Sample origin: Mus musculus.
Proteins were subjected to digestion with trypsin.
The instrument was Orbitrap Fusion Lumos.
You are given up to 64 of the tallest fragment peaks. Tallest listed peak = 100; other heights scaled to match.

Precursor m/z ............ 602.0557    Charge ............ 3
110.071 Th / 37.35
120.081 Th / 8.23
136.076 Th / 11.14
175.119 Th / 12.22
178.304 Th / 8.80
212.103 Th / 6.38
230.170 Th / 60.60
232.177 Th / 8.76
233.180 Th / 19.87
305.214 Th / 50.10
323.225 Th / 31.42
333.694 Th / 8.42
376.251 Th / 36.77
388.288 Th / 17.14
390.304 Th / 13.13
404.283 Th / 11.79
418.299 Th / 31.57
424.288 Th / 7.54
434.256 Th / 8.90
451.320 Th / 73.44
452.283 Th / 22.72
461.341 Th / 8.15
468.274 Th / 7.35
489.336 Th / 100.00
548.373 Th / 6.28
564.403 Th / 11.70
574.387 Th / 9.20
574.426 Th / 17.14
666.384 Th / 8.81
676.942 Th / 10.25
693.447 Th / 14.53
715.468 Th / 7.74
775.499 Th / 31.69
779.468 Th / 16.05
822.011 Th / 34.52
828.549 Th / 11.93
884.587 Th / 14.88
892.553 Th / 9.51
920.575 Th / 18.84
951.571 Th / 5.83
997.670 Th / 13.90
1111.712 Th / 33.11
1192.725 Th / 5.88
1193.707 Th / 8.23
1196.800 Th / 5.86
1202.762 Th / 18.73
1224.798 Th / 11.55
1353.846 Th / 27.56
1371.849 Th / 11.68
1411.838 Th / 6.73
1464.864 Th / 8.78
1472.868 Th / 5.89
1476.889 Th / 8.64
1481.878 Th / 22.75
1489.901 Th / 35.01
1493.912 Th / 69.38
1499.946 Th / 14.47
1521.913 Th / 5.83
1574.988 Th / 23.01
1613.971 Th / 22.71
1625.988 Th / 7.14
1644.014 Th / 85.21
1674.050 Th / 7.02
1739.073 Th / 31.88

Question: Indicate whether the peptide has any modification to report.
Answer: Yes, it has a TMTpro tag on the N-terminus, a TMTpro tag on K2 and a TMTpro tag on K7.

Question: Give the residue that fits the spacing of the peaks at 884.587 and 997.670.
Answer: The peaks are 113.083 apart, matching leucine or isoleucine (L/I) with residue mass 113.084.

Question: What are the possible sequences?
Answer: (+304.21)-FK(+304.21)LNIEK(+304.21), probability 98%

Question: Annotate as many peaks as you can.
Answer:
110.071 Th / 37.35 [unassigned]
120.081 Th / 8.23 [imm F]
136.076 Th / 11.14 [unassigned]
175.119 Th / 12.22 [unassigned]
178.304 Th / 8.80 [unassigned]
212.103 Th / 6.38 [unassigned]
230.170 Th / 60.60 [unassigned]
232.177 Th / 8.76 [unassigned]
233.180 Th / 19.87 [unassigned]
305.214 Th / 50.10 [tag ion]
323.225 Th / 31.42 [unassigned]
333.694 Th / 8.42 [unassigned]
376.251 Th / 36.77 [unassigned]
388.288 Th / 17.14 [unassigned]
390.304 Th / 13.13 [unassigned]
404.283 Th / 11.79 [unassigned]
418.299 Th / 31.57 [unassigned]
424.288 Th / 7.54 [a_1]
434.256 Th / 8.90 [unassigned]
451.320 Th / 73.44 [y_1]
452.283 Th / 22.72 [b_1]
461.341 Th / 8.15 [unassigned]
468.274 Th / 7.35 [unassigned]
489.336 Th / 100.00 [unassigned]
548.373 Th / 6.28 [unassigned]
564.403 Th / 11.70 [unassigned]
574.387 Th / 9.20 [unassigned]
574.426 Th / 17.14 [unassigned]
666.384 Th / 8.81 [unassigned]
676.942 Th / 10.25 [y_6^2]
693.447 Th / 14.53 [y_3]
715.468 Th / 7.74 [unassigned]
775.499 Th / 31.69 [unassigned]
779.468 Th / 16.05 [unassigned]
822.011 Th / 34.52 [unassigned]
828.549 Th / 11.93 [unassigned]
884.587 Th / 14.88 [b_2]
892.553 Th / 9.51 [unassigned]
920.575 Th / 18.84 [y_5]
951.571 Th / 5.83 [unassigned]
997.670 Th / 13.90 [b_3]
1111.712 Th / 33.11 [b_4]
1192.725 Th / 5.88 [unassigned]
1193.707 Th / 8.23 [unassigned]
1196.800 Th / 5.86 [a_5]
1202.762 Th / 18.73 [unassigned]
1224.798 Th / 11.55 [b_5]
1353.846 Th / 27.56 [b_6]
1371.849 Th / 11.68 [unassigned]
1411.838 Th / 6.73 [unassigned]
1464.864 Th / 8.78 [unassigned]
1472.868 Th / 5.89 [unassigned]
1476.889 Th / 8.64 [unassigned]
1481.878 Th / 22.75 [unassigned]
1489.901 Th / 35.01 [unassigned]
1493.912 Th / 69.38 [unassigned]
1499.946 Th / 14.47 [unassigned]
1521.913 Th / 5.83 [unassigned]
1574.988 Th / 23.01 [unassigned]
1613.971 Th / 22.71 [unassigned]
1625.988 Th / 7.14 [unassigned]
1644.014 Th / 85.21 [unassigned]
1674.050 Th / 7.02 [unassigned]
1739.073 Th / 31.88 [unassigned]

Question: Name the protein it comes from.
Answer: Syntaxin-binding protein 3 (Stxbp3, Q60770), residues 358 to 364.